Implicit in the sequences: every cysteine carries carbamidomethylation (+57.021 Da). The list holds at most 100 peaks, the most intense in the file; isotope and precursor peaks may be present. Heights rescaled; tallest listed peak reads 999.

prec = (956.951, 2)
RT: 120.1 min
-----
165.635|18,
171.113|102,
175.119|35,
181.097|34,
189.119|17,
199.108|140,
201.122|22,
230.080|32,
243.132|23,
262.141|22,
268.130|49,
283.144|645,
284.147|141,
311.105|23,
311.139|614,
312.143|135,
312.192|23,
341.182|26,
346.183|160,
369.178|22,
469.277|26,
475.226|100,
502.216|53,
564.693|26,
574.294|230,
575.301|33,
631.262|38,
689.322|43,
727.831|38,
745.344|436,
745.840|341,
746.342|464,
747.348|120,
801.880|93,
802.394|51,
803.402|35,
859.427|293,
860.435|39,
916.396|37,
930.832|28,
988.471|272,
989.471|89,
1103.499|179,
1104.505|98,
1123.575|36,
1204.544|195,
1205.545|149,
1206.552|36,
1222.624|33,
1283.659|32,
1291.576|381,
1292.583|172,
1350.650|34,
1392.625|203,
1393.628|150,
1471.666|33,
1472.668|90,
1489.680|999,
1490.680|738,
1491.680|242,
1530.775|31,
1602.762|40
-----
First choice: YFLPTSTDELGDVEGNR (confident, 99%)
Mods: none; Elemental formula: C83H125N21O31; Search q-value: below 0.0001; Protein: Uncharacterized protein (Bd1104, Q6MNX3); Position in protein: 221-237; Precursor neutral mass: 1911.887 Da; Residues whose order the peaks leave open: Y1-F2, G15-N16
Fragment assignments: y1 at 175.12; y3 at 346.18; y4 at 475.23; y5 at 574.29; y6 at 689.32; y7 at 746.34; y8 at 859.43; y9 at 988.47; y10 at 1103.50; y11 at 1204.54; y12 at 1291.58; y13 at 1392.63; y14 at 1489.68; y14++ at 745.34; y15 at 1602.76; y15++ at 801.88; b2 at 311.14; y14-H2O at 1471.67; a2 at 283.14; int LG at 171.11; int PT-H2O at 181.10; int PT at 199.11; int EL at 243.13; int LPT at 312.19; int PTSTD at 502.22; int PTSTDE at 631.26; a2 isotope at 284.15; b2 isotope at 312.14; y5 isotope at 575.30; y14++ isotope at 745.84; y7 isotope at 747.35; y8 isotope at 860.44; y9 isotope at 989.47; y10 isotope at 1104.51; y11 isotope at 1205.55; y11 2nd isotope at 1206.55; y12 isotope at 1292.58; y13 isotope at 1393.63; y14 isotope at 1490.68; y14 2nd isotope at 1491.68

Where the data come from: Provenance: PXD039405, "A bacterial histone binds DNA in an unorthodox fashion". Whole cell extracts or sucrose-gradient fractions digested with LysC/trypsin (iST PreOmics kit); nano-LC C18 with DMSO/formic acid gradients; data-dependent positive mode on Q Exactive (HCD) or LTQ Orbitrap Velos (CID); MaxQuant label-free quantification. Proteolytic enzyme: trypsin. Fragmentation | HCD.